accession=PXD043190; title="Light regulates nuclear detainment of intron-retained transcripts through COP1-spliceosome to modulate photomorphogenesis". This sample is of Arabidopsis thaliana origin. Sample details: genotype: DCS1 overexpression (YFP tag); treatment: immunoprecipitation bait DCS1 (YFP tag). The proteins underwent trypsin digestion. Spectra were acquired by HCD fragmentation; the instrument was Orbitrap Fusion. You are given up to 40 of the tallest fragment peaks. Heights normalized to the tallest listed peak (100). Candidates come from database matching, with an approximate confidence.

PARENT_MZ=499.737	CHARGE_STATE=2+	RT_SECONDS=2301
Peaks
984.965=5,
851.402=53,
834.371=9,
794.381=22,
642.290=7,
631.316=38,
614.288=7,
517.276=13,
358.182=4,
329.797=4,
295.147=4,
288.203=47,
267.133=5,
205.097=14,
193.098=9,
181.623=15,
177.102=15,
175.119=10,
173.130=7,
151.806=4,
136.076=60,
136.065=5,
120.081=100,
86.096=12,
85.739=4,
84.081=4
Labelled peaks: y1 +R (175.12) | y2 +I (288.20) | y4 +ND (517.28) | y5 +N (631.32) | y6 +Y (794.38) | y7 +G (851.40) | b2 +FG (205.10) | y5-17 (614.29) | y7-17 (834.37) | a2 (177.10) | imm(L/I) (86.10) | imm(F) (120.08) | imm(Y) (136.08)
Candidate: FGYNNDIR
Reliability: very high